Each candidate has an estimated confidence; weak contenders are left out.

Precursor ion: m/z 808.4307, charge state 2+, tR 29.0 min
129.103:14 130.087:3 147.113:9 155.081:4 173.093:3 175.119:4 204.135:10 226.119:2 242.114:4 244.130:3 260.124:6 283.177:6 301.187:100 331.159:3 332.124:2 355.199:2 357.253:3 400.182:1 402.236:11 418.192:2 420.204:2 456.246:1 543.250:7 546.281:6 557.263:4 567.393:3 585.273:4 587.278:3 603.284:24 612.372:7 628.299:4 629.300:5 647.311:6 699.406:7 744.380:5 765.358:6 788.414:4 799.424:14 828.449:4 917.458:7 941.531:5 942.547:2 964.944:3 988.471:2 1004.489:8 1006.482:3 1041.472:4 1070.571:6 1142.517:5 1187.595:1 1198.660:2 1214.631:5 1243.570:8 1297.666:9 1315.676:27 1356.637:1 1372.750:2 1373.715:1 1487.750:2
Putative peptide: KDSSKELESPLTPGK
Probability correct: 0.99
Mods: none
Elemental formula: C69H118N18O26
Theoretical neutral mass: 1614.8465 Da
Precursor mass error: +0.2 ppm
Explained intensity: 68%
Backbone bonds with an ion: 13 of 14
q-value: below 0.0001
Neutral mass: 1614.847 Da
Order not fixed by the main ion series: P10-L11
Assignments:
mz,ion
301.187,y3
1315.676,b12
799.424,precursor-H2O++
129.103,y1-H2O
402.236,y4
204.135,y2
147.113,y1
1297.666,b12-H2O
1004.489,b9
612.372,y6
917.458,b8
699.406,y7
283.177,y3-H2O
1070.571,y10
1214.631,b11
744.380,y14++
941.531,y9
788.414,b7
828.449,y8
155.081,int(PG)
244.130,b2
130.087,y1-NH3
331.159,b3
226.119,b2-H2O
1198.660,y11
1372.750,y13
418.192,b4
1487.750,y14
400.182,b4-H2O

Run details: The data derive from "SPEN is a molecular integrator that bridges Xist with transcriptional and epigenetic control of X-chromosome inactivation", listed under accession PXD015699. The biological material was derived from Mus musculus. Sample details: material: nuclear extract; extract: GFP-trap immunoprecipitate. Digestion: trypsin. The peptide ions were fragmented by HCD; the mass spectrometer was Q Exactive HF-X.